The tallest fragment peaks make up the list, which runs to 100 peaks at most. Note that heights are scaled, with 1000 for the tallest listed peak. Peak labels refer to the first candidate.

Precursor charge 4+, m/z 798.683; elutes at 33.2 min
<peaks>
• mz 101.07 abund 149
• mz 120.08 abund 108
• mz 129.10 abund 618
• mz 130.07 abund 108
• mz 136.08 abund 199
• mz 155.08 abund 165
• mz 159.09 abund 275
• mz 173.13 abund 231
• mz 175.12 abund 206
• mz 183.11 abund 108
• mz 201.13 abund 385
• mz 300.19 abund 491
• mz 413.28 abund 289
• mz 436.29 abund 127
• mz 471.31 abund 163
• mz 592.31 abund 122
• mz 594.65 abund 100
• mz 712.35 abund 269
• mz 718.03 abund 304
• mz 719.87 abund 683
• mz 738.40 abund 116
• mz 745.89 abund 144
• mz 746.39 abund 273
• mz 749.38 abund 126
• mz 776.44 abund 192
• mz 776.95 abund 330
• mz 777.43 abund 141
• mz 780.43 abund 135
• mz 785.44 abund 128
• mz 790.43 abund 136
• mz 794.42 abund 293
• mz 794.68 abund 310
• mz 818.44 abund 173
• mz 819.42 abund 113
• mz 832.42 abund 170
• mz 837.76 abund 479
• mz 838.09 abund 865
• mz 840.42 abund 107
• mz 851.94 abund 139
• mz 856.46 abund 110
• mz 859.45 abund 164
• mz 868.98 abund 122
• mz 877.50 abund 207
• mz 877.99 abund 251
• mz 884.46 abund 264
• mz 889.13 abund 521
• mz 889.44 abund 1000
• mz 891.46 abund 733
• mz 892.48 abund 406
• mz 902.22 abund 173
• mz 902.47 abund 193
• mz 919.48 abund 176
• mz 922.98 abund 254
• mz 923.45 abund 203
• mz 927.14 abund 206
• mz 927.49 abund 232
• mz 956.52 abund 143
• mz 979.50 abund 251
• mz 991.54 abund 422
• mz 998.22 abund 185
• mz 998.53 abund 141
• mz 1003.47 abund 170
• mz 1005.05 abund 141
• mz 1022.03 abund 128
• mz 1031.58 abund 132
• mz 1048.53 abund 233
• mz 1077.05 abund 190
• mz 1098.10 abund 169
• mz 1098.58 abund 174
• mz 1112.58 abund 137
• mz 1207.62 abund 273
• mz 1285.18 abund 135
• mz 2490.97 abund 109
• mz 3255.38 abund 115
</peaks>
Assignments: 101.07 imm. Q, 136.08 imm. Y, 175.12 y1, 592.31 b11++, 712.35 y6, 719.87 y12++, 738.40 b7-H2O, 794.42 p-NH3++++, 794.68 p-NH3++++ iso1, 868.98 b16-NH3++, 877.50 b16++, 877.99 b16++ iso1, 884.46 b8, 1003.47 y8, 1005.05 y17++, 1031.58 y18-H2O++, 1098.10 y19++, 1112.58 b10
Candidates:
  SVRNGLEQLDASLEKLPPLKYQGEYSTR [60%]

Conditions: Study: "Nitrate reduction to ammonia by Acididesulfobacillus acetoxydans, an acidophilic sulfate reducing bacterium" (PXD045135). Taxon: Acididesulfobacillus acetoxydans. Protease used: trypsin. Peptides were fragmented with HCD and the spectra were recorded on Orbitrap Exploris 480.